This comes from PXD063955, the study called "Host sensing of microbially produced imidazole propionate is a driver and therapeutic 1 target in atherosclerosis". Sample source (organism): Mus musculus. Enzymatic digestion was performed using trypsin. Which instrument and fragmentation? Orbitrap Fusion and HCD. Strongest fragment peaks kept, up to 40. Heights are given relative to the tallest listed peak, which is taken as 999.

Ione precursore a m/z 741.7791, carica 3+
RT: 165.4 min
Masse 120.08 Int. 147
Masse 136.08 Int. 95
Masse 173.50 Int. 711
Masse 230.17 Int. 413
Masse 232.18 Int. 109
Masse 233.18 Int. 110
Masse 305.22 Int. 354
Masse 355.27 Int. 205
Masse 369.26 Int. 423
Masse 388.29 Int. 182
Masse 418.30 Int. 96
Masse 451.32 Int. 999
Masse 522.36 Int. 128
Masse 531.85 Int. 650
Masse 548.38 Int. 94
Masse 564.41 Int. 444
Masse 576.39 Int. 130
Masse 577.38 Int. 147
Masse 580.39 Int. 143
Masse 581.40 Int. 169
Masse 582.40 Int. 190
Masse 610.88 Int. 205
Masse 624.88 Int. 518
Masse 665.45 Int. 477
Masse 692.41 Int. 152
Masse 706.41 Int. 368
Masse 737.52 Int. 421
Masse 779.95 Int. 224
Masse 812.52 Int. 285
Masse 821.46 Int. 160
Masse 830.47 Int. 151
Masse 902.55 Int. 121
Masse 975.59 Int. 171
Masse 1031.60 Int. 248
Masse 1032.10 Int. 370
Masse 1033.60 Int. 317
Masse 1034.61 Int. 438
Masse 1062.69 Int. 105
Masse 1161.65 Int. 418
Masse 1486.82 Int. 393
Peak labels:
- y1 +K[TMTpro], 451.32
- y2 +L, 564.41
- y3 +T, 665.45
- y4 +F, 812.52
- y5 +Y, 975.59
- y7 +GE, 1161.65
- y10 +PLD, 1486.82
- b1 +[TMTpro]-K[TMTpro], 737.52
- b1 2+, 369.26
- b4 +PLD, 1062.69
- b4 2+, 531.85
- b6 2+ +GE, 624.88
- b7 2+ +Y, 706.41
- b8 2+ +F, 779.95
- b9 2+ +T, 830.47
- b9-H2O 2+, 821.46
- imm F, 120.08
- imm Y, 136.08
- tag ion, 305.22
Putative IDs:
#1 [TMTpro]-K[TMTpro]PLDGEYFTLK[TMTpro]: 0.99
Mods: a TMTpro tag on the N-terminus, a TMTpro tag on K1 and a TMTpro tag on K11
Theoretical neutral mass: 2222.3132 Da
Precursor error: +1.0 ppm
Bond coverage: 7 of 10
Precursor neutral mass: 2222.315 Da
Residues whose order the peaks leave open: P2-D4, G5-E6